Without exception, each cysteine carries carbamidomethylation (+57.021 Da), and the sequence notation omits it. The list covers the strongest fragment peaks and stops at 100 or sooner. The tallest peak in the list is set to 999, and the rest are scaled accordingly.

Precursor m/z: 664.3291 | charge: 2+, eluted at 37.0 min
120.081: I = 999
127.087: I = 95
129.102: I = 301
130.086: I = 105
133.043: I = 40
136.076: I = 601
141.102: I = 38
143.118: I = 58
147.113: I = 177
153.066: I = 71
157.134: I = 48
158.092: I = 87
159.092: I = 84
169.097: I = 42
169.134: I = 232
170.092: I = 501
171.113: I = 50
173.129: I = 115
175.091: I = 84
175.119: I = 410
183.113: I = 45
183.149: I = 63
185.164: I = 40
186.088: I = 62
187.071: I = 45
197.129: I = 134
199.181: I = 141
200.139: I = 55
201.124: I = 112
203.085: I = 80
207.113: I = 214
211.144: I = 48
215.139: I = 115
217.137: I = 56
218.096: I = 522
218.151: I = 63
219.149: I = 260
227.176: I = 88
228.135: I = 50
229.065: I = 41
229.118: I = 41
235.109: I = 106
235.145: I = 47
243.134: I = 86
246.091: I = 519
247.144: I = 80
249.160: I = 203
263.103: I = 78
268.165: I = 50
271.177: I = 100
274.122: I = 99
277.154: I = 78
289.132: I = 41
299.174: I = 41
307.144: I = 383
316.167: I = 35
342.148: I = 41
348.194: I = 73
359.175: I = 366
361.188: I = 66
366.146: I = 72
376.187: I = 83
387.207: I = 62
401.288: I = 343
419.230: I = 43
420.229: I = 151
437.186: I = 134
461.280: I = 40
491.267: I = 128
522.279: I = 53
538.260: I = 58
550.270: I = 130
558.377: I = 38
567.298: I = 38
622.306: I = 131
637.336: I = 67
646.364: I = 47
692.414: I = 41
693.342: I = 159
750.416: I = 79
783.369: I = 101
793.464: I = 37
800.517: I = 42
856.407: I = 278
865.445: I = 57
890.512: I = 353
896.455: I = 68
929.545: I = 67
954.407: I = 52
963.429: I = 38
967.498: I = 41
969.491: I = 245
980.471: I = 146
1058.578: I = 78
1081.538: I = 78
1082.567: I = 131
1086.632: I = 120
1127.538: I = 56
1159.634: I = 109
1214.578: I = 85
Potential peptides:
  NMIIYAMAICK (prob. 0.99)
PTMs: only the fixed ones
Molecular formula: C58H98N14O15S3
Calculated mass: 1326.6498 Da
Precursor mass error: -4.6 ppm
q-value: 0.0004
Measured neutral mass: 1326.644 Da
Peak assignments:
129.102  y1-H2O
130.086  y1-NH3
133.043  immonium C(cam)
136.076  immonium Y
147.113  y1
218.096  a2
229.065  b2-NH3
246.091  b2
274.122  int(AMA)
289.132  y2-H2O
307.144  y2
316.167  int(MAI)
342.148  b3-NH3
348.194  int(IYA)
359.175  b3
366.146  int(YAM)
387.207  int(AMAI)
420.229  y3
437.186  int(YAMA)
461.280  int(IIYA)
491.267  y4
622.306  y5
693.342  y6
856.407  y7
969.491  y8
1082.567  y9
Further peaks fit a co-eluting peptide: YLEGEELTEEEIKAALR, charge 3, m/z 665.01; its peaks: y1 175.119, b2 277.154, y5 558.377, y8 929.545, y9 1058.578, y10 1159.634

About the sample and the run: Digested with trypsin. Instrument = Q Exactive HF; fragmentation = HCD.